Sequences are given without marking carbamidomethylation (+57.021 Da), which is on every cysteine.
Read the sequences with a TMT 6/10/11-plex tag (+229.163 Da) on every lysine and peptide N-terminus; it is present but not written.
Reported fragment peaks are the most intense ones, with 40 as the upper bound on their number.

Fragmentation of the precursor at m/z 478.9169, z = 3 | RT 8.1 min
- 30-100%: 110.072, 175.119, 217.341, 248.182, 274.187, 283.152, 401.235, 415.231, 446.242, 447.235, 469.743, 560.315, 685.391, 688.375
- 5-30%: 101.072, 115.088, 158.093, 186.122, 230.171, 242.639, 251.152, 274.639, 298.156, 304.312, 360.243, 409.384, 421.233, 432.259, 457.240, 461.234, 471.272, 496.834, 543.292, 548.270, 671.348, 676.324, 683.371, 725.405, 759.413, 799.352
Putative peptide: GNM[Oxidation]QAQQSAVR (99%)
PTMs: oxidation on M3; Theoretical neutral mass: 1433.7248 Da; Intensity explained: 42%; Backbone bonds with an ion: 8 of 10; Residues the ladder does not order: G1-N2, S8-A9
Peaks accounted for: 101.07 = imm(Q), 158.09 = y1-NH3, 175.12 = y1, 230.17 = tag ion, 274.19 = y2, 401.24 = b2, 415.23 = y4-NH3, 432.26 = y4, 543.29 = y5-NH3, 548.27 = b3, 560.32 = y5, 671.35 = y6-NH3, 676.32 = b4, 683.37 = b5-CH4SO, 688.38 = y6, 759.41 = y7

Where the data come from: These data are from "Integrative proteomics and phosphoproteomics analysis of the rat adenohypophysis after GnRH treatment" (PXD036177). This one is from Rattus norvegicus. Experimental condition: material: adenohypophysis; multiplexed conditions: negative control and GnRH (gonadorelin) treated. Enzyme used for proteolysis: trypsin. The spectra come from Q Exactive HF, and fragmentation was by HCD.